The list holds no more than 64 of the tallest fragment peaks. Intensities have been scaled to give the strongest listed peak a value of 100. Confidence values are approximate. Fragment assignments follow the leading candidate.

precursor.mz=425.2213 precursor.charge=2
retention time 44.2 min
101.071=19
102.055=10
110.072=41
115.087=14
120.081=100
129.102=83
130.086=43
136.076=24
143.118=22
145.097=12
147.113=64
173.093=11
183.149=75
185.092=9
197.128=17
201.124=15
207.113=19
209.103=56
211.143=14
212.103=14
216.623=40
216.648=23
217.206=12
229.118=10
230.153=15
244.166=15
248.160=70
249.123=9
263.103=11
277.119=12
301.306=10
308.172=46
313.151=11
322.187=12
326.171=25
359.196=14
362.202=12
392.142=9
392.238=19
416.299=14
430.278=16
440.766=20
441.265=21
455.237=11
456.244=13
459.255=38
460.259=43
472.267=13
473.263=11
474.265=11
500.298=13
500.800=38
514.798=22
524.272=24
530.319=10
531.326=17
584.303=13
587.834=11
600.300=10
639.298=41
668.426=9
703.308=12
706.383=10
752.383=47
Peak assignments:
ion	m/z
y1	147.11
y2	248.16
y4	524.27
y5	639.30
y6	752.38
b2	211.14
b3	326.17
y1-H2O	129.10
y1-NH3	130.09
y2-H2O	230.15
y3-H2O	359.20
a2	183.15
imm E	102.06
imm F	120.08
Assignment: PLDFETK (90%)
Mass error: +0.1 ppm
Share of listed intensity explained: 41%
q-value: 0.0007

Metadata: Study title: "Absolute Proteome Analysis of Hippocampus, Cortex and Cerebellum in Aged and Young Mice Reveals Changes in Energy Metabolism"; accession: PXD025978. The sample was sourced from Mus musculus. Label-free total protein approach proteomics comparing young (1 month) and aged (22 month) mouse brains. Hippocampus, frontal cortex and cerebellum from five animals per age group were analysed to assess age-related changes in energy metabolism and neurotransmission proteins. Experimental condition: strain: C57BL/10J; extract: SDS lysate, MED FASP LysC and trypsin digest. The protease used was trypsin. Instrument = Q Exactive HF; fragmentation = HCD.